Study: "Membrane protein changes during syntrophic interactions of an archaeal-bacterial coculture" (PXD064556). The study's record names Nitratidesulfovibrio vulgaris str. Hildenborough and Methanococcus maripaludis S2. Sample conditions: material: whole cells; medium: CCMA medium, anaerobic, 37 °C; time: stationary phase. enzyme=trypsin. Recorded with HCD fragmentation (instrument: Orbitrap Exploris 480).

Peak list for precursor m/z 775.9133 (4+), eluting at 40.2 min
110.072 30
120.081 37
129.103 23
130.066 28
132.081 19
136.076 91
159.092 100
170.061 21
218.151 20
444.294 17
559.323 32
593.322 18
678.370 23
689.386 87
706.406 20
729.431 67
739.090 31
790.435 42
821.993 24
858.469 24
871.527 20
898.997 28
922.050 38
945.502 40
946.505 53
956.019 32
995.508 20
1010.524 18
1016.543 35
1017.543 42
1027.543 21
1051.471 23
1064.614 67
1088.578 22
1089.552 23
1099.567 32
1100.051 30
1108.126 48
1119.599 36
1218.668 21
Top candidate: WGLVHIYASYNNTILHVTDLTGAETIAK
Certainty: 0.90
Mods: none; Matched intensity: 45%; Bond coverage: 12 of 27; Source protein: Small ribosomal subunit protein uS11 (rps11, Q6LXM9); Position in protein: 5-32; Neutral mass: 3099.624 Da; Order taken from the database: W1-H5, Y7-S9, N12-L15, T18-D19, G22-I26, A27-K28
Fragment annotation: 110.072 is Imm-H; 129.103 is y1-H2O; 136.076 is Imm-Y; 159.092 is Imm-W; 218.151 is y2; 593.322 is b5; 678.370 is y13++; 689.386 is y7; 706.406 is b6; 790.435 is y8; 898.997 is y17++; 956.019 is y18++; 1027.543 is b9; 1099.567 is b19++; 1119.599 is y11; 1218.668 is y12
Probable second peptide in the scan: FGMGDDRVATWAASEGIDVLGR/3 at m/z 775.05, with 444.294 is y4; 559.323 is y5; 729.431 is y7; 858.469 is y8; 945.502 is y9; 1016.543 is y10